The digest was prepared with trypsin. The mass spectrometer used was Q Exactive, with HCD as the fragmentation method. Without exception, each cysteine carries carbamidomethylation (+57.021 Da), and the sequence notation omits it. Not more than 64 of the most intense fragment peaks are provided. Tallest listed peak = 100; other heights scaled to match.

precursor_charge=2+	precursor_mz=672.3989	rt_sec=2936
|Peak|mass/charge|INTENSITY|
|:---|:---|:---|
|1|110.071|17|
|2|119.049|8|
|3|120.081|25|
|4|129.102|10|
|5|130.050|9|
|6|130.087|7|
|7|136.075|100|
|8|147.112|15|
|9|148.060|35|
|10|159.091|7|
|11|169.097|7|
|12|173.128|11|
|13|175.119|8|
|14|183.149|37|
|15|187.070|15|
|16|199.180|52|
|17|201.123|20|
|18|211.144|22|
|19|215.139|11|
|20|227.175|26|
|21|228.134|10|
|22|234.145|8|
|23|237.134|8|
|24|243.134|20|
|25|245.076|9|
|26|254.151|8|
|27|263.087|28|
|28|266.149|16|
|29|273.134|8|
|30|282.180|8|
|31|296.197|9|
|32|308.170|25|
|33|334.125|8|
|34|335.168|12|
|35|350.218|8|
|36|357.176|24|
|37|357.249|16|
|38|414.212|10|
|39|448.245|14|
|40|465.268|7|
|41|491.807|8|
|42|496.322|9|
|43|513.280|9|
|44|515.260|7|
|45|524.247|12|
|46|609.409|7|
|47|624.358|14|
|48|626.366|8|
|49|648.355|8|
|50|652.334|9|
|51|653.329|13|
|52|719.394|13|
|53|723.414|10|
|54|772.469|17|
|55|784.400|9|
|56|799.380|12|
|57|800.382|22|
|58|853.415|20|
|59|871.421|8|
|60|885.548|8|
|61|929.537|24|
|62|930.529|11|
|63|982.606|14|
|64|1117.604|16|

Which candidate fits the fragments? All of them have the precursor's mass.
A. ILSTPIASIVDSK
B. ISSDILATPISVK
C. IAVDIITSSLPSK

Best fit: A

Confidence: very likely
Explained peaks: 129.10 (y1-H2O), 130.09 (y1-NH3), 147.11 (y1), 199.18 (a2), 227.18 (b2), 234.15 (y2), 282.18 (internal PIA), 296.20 (b3-H2O), 448.25 (y4), 465.27 (y9++), 648.36 (y6), 719.39 (y7), 929.54 (y9), 1117.60 (y11)